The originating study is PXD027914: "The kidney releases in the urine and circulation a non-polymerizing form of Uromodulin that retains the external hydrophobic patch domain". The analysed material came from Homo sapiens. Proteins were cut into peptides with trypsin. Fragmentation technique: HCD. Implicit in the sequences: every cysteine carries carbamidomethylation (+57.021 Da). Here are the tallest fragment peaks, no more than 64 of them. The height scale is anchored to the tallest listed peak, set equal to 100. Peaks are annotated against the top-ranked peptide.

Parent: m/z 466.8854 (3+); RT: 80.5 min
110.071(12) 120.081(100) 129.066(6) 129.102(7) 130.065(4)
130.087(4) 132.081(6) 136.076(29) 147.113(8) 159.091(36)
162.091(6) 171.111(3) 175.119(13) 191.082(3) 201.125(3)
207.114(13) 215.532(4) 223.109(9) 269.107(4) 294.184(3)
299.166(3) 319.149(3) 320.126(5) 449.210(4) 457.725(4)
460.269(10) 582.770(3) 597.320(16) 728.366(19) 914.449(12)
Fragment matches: [(175.119, "y1 +R"), (460.269, "y3 +WV"), (597.320, "y4 +H"), (299.166, "y4++"), (728.366, "y5 +M"), (914.449, "y6 +W"), (457.725, "y6++"), (582.770, "y8++ +SY"), (449.210, "y6-NH3++"), (207.114, "a2"), (269.107, "int(MH)"), (110.071, "imm(H)"), (120.081, "imm(F)"), (136.076, "imm(Y)"), (159.091, "imm(W)")]
First choice: FSSYWMHWVR
Certainty: high
Monoisotopic mass: 1397.6339 Da
Precursor error: +0.3 ppm
Matched intensity: 79%
Bond coverage: 6 of 9
Source protein: Immunoglobulin heavy variable 3-74 (IGHV3-74, A0A0B4J1X5)
Neutral mass: 1397.634 Da